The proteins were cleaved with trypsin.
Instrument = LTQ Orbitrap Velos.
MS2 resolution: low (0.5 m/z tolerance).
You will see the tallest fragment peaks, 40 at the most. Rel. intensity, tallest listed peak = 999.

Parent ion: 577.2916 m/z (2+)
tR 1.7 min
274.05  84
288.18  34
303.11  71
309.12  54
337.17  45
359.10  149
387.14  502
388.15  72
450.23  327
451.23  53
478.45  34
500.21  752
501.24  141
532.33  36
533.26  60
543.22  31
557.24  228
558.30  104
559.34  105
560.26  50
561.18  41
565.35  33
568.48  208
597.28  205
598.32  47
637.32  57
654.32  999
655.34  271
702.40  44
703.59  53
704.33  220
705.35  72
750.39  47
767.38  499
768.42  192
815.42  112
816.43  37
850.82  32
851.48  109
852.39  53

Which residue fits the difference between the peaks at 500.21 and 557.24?
They sit 57.03 apart, and that matches glycine (G) (residue mass 57.02).

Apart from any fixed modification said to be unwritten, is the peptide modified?
Yes. Modification entry: acetylation on the N-terminus.

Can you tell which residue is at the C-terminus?
Arginine, R.

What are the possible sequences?
[Acetyl]-MNVLGFFQR
Conf.: almost certain, 99%

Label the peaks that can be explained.
303.11 (y2 +QR), 450.23 (y3 +F), 597.28 (y4 +F), 654.32 (y5 +G), 767.38 (y6 +L), 288.18 (b2 +[Acetyl]-MN), 387.14 (b3 +V), 500.21 (b4 +L), 557.24 (b5 +G), 704.33 (b6 +F), 851.48 (b7 +F), 637.32 (y5-NH3), 750.39 (y6-NH3), 359.10 (a3), 568.48 (p-H2O^2+), 388.15 (b3 iso1), 451.23 (y3 iso1), 501.24 (b4 iso1), 558.30 (b5 iso1), 598.32 (y4 iso1), 655.34 (y5 iso1), 705.35 (b6 iso1), 768.42 (y6 iso1), 852.39 (b7 iso1)

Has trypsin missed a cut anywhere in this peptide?
No site was missed.

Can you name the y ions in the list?
y2, y3, y4, y5 and y6.